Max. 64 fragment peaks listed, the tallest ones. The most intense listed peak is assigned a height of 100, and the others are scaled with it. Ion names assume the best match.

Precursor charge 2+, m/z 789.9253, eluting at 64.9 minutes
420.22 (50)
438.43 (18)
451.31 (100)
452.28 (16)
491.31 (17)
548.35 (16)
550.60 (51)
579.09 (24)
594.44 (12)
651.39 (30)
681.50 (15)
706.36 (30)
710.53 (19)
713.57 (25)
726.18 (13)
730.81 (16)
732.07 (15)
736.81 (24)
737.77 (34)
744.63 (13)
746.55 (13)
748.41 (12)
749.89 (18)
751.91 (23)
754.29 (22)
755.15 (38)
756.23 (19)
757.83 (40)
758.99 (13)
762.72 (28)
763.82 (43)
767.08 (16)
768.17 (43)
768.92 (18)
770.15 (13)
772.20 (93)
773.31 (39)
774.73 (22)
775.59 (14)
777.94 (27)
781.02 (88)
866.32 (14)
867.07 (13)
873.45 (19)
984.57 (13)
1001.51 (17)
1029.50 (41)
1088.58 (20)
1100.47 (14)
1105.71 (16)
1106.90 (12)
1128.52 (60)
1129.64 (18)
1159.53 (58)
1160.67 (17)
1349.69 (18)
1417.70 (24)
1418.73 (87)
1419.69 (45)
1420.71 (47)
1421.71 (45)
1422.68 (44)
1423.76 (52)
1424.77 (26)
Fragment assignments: {"y1": 451.31, "y3": 713.57, "y4": 873.45, "y5": 1001.51, "y6": 1088.58, "y7": 1159.53, "b1": 420.22, "b2": 491.31, "b4": 706.36, "b5": 866.32, "b6": 1029.50, "b7": 1128.52, "precursor-H2O(2+)": 781.02, "y1 13C": 452.28, "b7 13C": 1129.64, "y7 13C": 1160.67}
Peptide: [TMTpro]-DASQC[Carbamidomethyl]YVK[TMTpro] (prob. 99%)
Modified residues: a TMTpro tag on the N-terminus, carbamidomethylation on C5 and a TMTpro tag on K8
Theoretical neutral mass: 1577.8369 Da
Bond coverage: 7 of 7
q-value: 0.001
Taxon: Homo sapiens
Stretches of unproven order: none

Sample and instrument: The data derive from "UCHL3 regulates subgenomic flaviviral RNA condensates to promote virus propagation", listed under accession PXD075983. The sample was sourced from Homo sapiens. Sample details: strain: HEK293; material: streptavidin pulldown of cell lysate; extract: biotinylated proteins (BASU proximity labelling, streptavidin enrichment); mixed conditions: ZIKV sfRNA-BoxB or control RNA motif, Zika virus or mock infection. Digestion was done with trypsin. Instrument: Q Exactive HF, CID. Fragment tolerance: 0.5 m/z.